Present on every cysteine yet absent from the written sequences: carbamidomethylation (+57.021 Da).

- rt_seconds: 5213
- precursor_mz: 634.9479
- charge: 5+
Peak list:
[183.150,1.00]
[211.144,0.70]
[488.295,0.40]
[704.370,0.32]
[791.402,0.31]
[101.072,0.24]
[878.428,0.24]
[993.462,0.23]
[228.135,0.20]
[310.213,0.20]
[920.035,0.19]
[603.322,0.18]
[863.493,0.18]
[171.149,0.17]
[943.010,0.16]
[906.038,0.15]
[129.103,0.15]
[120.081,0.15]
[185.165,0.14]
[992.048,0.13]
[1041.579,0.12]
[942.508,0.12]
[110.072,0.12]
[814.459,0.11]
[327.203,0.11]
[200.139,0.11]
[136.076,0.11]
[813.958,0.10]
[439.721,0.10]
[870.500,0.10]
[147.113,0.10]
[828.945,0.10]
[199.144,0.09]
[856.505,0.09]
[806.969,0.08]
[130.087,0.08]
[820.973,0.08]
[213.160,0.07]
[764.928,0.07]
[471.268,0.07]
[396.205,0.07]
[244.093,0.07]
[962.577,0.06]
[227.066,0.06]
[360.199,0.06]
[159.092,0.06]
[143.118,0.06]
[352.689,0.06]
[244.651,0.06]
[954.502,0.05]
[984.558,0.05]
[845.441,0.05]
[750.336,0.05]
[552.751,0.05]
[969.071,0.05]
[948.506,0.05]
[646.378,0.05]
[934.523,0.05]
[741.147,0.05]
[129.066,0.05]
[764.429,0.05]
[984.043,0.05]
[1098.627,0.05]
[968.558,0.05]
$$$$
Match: PLVVQVPTFARRSNVLTGLQDSSTDNRAK at M+1 (fairly confident, 90%)
Modifications: none; Formula: C136H229N43O44; Share of listed intensity explained: 66%; Order taken from the database: P1-L2, V4-V6, P7-G18, L19-Q20, N26-A28
Fragment matches: 147.113 y1 | 488.295 y4 | 244.651 y4++ | 603.322 y5 | 704.370 y6 | 352.689 y6++ | 791.402 y7 | 396.205 y7++ | 878.428 y8 | 439.721 y8++ | 993.462 y9 | 845.441 y23+++ | 211.144 b2 | 310.213 b3 | 968.558 b18++ | 129.103 y1-H2O | 130.087 y1-NH3 | 200.139 y2-H2O | 471.268 y4-NH3 | 552.751 y10-NH3++ | 183.150 a2 | 171.149 int(VV-CO) | 185.165 int(LV-CO) | 199.144 int(VV) | 213.160 int(LV) | 228.135 int(VQ) | 244.093 int(QD) | 327.203 int(VVQ) | 101.072 immonium Q | 120.081 immonium F

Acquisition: Sample: Homo sapiens. Conditions of this sample: material: cells; method: Q Exactive LC-MS/MS. The fragmentation method was HCD.